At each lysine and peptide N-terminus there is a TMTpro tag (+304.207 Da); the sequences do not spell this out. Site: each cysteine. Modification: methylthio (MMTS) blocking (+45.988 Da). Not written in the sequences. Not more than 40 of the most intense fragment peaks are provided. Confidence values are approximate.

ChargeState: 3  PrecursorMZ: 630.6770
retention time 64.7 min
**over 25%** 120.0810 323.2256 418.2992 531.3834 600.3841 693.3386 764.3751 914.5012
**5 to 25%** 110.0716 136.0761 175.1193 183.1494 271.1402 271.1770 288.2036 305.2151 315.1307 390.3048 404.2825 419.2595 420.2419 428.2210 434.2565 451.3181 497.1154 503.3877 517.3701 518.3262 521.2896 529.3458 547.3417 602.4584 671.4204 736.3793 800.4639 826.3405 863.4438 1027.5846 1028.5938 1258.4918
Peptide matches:
1) DTGDAVLNEAAQILR [99%]
Mods: only the fixed ones; Elemental formula: C74[13C]7H137N21[15N]2O28; Theoretical neutral mass: 1889.0179 Da; Explained intensity: 53%; Bonds covered: 12 of 14; Protein match: RNA transcription, translation and transport factor protein (RTRAF, Q9Y224); Peptide ends: one end was not made by the enzyme
Fragment matches: {"175.1193": "y1", "271.1402": "int(AAQ)", "271.1770": "y2-NH3", "288.2036": "y2", "305.2151": "whole tag", "315.1307": "int(NEA)", "420.2419": "b1", "521.2896": "b2", "529.3458": "y4", "600.3841": "y5", "671.4204": "y6", "693.3386": "b4", "736.3793": "a5", "764.3751": "b5", "800.4639": "y7", "863.4438": "b6", "914.5012": "y8", "1027.5846": "y9", "1028.5938": "y9+i"}

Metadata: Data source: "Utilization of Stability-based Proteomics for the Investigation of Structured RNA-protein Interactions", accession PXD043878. Source species: Homo sapiens. Recorded for this sample: strain: LNCaP; material: nuclear lysate. Protease for the digest: trypsin. Acquired on Orbitrap Exploris 480 with HCD.